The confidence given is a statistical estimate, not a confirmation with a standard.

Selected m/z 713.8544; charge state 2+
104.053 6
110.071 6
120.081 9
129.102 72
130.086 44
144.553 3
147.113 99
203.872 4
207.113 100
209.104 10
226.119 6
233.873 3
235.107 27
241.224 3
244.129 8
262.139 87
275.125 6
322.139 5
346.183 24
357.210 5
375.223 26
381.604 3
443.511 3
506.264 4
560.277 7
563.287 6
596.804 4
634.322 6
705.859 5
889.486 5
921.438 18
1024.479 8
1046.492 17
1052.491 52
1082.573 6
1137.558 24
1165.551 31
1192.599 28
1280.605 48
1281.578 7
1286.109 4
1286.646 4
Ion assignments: imm(M) (104.05), imm(F) (120.08), y1-H2O (129.10), y1-NH3 (130.09), y1 (147.11), a2 (207.11), b2 (235.11), y2-H2O (244.13), y2 (262.14), b3 (322.14), y3-H2O (357.21), y3 (375.22), y4 (506.26), y5 (563.29), y11(2+) (596.80), y6 (634.32), y8 (889.49), b9 (921.44), b10 (1052.49), y11 (1192.60), b12 (1280.61)
Top hit: SFSTDRVAGMLDK 99%
Error: +1.4 ppm
Matched intensity: 78%
Bond coverage: 9 of 12
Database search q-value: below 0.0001
Organism: Nitrososphaera viennensis
Observed mass: 1425.694 Da

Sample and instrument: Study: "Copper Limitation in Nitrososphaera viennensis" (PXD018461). Species sampled: Nitrososphaera viennensis EN76. Sample conditions: strain: EN76; material: cells; treatment: copper limitation (TETA chelator); time: 13 days; extract: TRIzol protein extract. Protease for the digest: trypsin. Measurements were performed with Q Exactive Plus as the instrument. Processing: isotope clusters collapsed and converted to charge 1; other peaks left as measured.